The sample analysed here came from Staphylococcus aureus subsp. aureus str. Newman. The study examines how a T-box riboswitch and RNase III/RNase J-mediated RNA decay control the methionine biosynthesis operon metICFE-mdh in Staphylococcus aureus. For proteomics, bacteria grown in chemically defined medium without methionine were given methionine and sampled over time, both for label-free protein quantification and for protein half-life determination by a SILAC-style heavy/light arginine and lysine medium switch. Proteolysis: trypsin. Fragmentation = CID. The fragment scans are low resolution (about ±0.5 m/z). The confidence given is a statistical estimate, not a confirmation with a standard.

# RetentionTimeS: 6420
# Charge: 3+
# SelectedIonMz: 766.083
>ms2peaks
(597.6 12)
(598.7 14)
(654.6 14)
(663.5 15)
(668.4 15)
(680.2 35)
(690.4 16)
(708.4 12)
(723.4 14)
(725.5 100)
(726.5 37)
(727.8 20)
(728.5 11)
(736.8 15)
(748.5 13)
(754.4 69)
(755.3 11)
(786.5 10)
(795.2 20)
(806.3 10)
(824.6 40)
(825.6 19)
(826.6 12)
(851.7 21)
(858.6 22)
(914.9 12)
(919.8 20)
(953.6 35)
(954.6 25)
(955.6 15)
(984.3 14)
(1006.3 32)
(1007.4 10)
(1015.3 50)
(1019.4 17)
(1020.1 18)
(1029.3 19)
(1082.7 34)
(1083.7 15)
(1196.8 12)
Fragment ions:
597.6 → y5
668.4 → y6 +A
725.5 → y7 +G
824.6 → y8 +V
953.6 → y9 +E
1082.7 → y10 +E
795.2 → y14^2
851.7 → y15^2 +L
919.8 → y16^2 +K(+8)
984.3 → y17^2 +E
680.2 → y18^3 +A
723.4 → y19^3 +E
708.4 → b6
1015.3 → b18^2
690.4 → b6-18
663.5 → b11-18^2
1006.3 → b18-18^2
726.5 → y7 M+1
825.6 → y8 M+1
954.6 → y9 M+1
1083.7 → y10 M+1
Sequences that fit: {"EEAEK(+8)LK(+8)EQLEEVGATVEIK(+8)": "50%", "EEAEK(+8)LK(+8)EQLEEVGATVELK(+8)": "50%"}
These differ only by I and L, which have the same mass.
Precursor neutral mass: 2295.227 Da